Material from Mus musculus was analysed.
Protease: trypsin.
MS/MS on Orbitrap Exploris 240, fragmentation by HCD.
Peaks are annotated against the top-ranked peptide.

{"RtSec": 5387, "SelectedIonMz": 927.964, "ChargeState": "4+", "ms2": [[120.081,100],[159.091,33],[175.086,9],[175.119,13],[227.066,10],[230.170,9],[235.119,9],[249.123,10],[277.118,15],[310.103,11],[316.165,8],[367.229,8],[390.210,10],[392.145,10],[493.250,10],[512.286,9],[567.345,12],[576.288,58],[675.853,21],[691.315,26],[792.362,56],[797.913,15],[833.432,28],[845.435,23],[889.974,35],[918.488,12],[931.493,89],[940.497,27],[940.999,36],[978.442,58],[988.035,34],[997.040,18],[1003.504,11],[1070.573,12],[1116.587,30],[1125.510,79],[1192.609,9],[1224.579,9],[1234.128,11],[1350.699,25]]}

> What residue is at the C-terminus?
Residue: arginine (R).

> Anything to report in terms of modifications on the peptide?
Yes. The peptide carries the following: a TMT 6/10/11-plex tag on the N-terminus.

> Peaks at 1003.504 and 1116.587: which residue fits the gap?
The distance between the peaks is 113.083, which fits the residue mass of leucine or isoleucine (L/I), 113.084.

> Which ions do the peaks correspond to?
{"175.119": "y1 +R", "390.210": "y3 +NT", "576.288": "y4 +W", "691.315": "y5 +D", "792.362": "y6 +T", "978.442": "y7 +W", "1125.510": "y8 +F", "1224.579": "y9 +V", "367.229": "b1 +(+229.16)-H", "567.345": "b3 +TV", "845.435": "b5 +YD", "1003.504": "b7 +GT", "1116.587": "b8 +L", "1350.699": "b10 +PH", "675.853": "b10^2", "797.913": "b12^2 +PF", "833.432": "b13^2 +A", "889.974": "b14^2 +L", "940.497": "b15^2 +T", "997.040": "b16^2 +I", "1070.573": "b17^2 +F", "1192.609": "b19^2 +ED", "493.250": "b7-H2O^2", "931.493": "b15-H2O^2", "988.035": "b16-H2O^2", "1234.128": "b20-H2O^2", "235.119": "PH internal", "249.123": "FE-CO internal", "277.118": "FE internal", "316.165": "PFA internal", "392.145": "FED internal", "120.081": "immonium F", "159.091": "immonium W", "230.170": "tag ion", "940.999": "b15^2 13C"}

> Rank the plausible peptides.
1. (+229.16)-HTVYDGTLPHPFALTIFEDTVFWTDWNTR: near certain, 99%

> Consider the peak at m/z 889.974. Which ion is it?
m/z 889.974 is due to b14^2, that is, the first 14 residues (HTVYDGTLPHPFAL), charge 2+.

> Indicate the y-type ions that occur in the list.
y1, y3, y4, y5, y6, y7, y8 and y9.

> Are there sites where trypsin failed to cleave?
Zero missed sites.

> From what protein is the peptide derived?
Low-density lipoprotein receptor-related protein 2 (Lrp2, A2ARV4), residues 3402 to 3430.